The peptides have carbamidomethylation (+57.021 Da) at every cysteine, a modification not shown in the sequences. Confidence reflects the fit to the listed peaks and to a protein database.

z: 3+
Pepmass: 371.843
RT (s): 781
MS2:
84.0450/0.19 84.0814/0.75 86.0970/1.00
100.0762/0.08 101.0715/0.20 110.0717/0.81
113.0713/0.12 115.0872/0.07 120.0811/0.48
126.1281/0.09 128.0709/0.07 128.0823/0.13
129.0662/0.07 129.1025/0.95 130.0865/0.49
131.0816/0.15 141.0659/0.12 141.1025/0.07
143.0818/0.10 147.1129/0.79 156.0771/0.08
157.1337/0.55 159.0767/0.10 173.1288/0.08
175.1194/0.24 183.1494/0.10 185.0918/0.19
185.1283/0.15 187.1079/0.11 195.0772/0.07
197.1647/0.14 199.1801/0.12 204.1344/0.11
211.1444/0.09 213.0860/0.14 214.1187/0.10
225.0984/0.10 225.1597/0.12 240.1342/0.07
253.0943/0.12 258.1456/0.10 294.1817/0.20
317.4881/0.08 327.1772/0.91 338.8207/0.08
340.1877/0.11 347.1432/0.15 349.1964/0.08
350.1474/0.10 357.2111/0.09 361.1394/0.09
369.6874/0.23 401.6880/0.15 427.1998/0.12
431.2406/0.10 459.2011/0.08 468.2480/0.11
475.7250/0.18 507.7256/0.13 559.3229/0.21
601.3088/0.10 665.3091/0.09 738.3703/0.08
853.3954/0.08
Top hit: VPDHSM(+15.99)HFK (prob. 0.99)
Modified residues: oxidation on M6 | Theoretical neutral mass: 1112.5073 Da | Explained intensity: 45% | Backbone bonds with an ion: 7 of 8 | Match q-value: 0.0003 | Protein: Putative succinate dehydrogenase [ubiquinone] cytochrome b small subunit, mitochondrial (sdhd-1, O62215) | Protein's organism: Caenorhabditis elegans | Precursor neutral mass: 1112.507 Da | Order taken from the database: S5-M6
Marked peaks: 84.0814 = immonium K-NH3; 110.0717 = immonium H; 120.0811 = immonium F; 129.1025 = y1-H2O; 130.0865 = y1-NH3; 147.1129 = y1; 294.1817 = y2; 338.8207 = y8^3; 350.1474 = int. PDH; 369.6874 = y6-CH4SO^2; 401.6880 = y6^2; 427.1998 = y7-CH4SO^2; 431.2406 = y3; 459.2011 = y7^2; 475.7250 = y8-CH4SO^2; 507.7256 = y8^2; 601.3088 = y5-CH4SO; 665.3091 = y5; 738.3703 = y6-CH4SO; 853.3954 = y7-CH4SO

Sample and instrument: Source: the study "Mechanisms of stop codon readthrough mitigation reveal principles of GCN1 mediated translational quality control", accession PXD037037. Species listed for the study: Caenorhabditis elegans and Homo sapiens. The digestion used trypsin. Acquired on Q Exactive HF with HCD.